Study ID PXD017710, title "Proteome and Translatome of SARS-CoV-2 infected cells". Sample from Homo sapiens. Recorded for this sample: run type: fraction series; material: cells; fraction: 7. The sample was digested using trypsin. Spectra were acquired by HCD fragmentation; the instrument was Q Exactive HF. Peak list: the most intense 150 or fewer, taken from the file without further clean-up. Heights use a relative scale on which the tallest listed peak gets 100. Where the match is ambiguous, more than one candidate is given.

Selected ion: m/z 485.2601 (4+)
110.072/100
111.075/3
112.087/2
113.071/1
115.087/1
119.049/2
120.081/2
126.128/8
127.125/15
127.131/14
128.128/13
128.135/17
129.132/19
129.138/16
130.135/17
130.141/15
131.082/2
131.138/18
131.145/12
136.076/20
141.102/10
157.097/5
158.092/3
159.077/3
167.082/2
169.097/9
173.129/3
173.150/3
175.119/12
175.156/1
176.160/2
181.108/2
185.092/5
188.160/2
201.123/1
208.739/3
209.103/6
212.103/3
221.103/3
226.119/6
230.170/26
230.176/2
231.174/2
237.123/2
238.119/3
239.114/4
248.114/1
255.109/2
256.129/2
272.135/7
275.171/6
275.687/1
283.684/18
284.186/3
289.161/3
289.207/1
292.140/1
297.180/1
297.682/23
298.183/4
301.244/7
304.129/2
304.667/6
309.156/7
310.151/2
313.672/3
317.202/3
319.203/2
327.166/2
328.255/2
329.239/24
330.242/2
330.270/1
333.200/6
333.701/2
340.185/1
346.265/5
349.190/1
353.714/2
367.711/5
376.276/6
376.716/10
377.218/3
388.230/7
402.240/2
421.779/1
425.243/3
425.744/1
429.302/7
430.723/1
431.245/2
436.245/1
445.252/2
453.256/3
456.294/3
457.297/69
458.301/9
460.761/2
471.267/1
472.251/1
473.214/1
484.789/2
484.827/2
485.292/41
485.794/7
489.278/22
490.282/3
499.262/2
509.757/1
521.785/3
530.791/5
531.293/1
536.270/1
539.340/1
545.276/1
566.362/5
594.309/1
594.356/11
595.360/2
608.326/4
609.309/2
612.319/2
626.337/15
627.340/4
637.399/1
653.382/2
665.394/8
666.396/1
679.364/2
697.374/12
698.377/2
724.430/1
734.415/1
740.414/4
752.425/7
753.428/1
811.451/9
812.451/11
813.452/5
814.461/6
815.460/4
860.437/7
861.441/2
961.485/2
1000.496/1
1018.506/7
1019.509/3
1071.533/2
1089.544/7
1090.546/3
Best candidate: [TMT6plex]-VQHASPAGTYAHTVNR
How sure: 0.99
Alternatives: none
Modifications: a TMT 6/10/11-plex tag on the N-terminus
Precursor error: +2.2 ppm
Explained intensity: 79%
Residues whose order the peaks leave open: none
What each peak is:
- 110.07: H immonium
- 457.30: b2
- 230.17: cleaved tag
- 329.24: b1
- 297.68: b3++
- 489.28: y4
- 136.08: Y immonium
- 129.13: reporter ion
- 131.14: reporter ion
- 130.14: reporter ion
- 128.14: reporter ion
- 129.14: reporter ion
- 127.13: reporter ion
- 130.14: reporter ion
- 626.34: y5
- 127.13: reporter ion
- 128.13: reporter ion
- 131.15: reporter ion
- 175.12: y1
- 697.37: y6
- 594.36: b3
- 376.72: b5++
- 141.10: int. PA-CO
- 458.30: b2 iso1
- 169.10: int. PA
- 126.13: reporter ion
- 665.39: b4
- 752.43: b5
- 1089.54: y10
- 301.24: a1
- 272.14: y2-NH3
- 1018.51: y9
- 860.44: y7
- 429.30: a2
- 388.23: y3
- 333.20: b4++
- 226.12: int. PAG
- 209.10: int. HA
- 304.67: y5-H2O++
- 367.71: b5-H2O++
- 185.09: int. SP
- 157.10: int. SP-CO
- 566.36: a3
- 530.79: b9-H2O++
- 627.34: y5 iso1
- 239.11: int. HT
- 298.18: b3++ iso1
- 608.33: y5-H2O
- 158.09: y1-NH3
- 313.67: y5++
- 490.28: y4 iso1
- 238.12: int. ASP-H2O
- 111.08: H immonium iso1
- 1019.51: y9 iso1
- 173.13: int. TV-CO
- 289.16: y2
- 1090.55: y10 iso1
- 159.08: int. AS
- 425.24: b6++
- 221.10: int. HT-H2O
- 377.22: b5++ iso1
- 861.44: y7 iso1
- 698.38: y6 iso1
- 595.36: b3 iso1
- 961.49: y8
- 460.76: b7++
- 256.13: int. ASP
- 327.17: int. ASPA
- 1071.53: y10-H2O
- 112.09: R-NH3 immonium
- 330.24: b1 iso1
- 679.36: y6-H2O
- 333.70: b4++ iso1
- 609.31: y5-NH3
- 131.08: int. AS-CO
- 181.11: int. HA-CO
- 231.17: cleaved tag iso1
- 612.32: b10-H2O++
- 167.08: int. SP-H2O
- 310.15: int. AHT
- 1000.50: y9-H2O
- 734.42: b5-H2O
- 292.14: int. AHT-H2O
- 340.19: y6-H2O++
- 471.27: y4-H2O
- 509.76: y9++
- 531.29: b9-H2O++ iso1
- 724.43: a5
- 666.40: b4 iso1
- 753.43: b5 iso1
- 425.74: b6++ iso1
- 473.21: int. TYAH
- 536.27: y10-H2O++
- 545.28: y10++
- 472.25: y4-NH3
- 201.12: int. TV
- 637.40: a4
- 430.72: y7++
- 349.19: y6++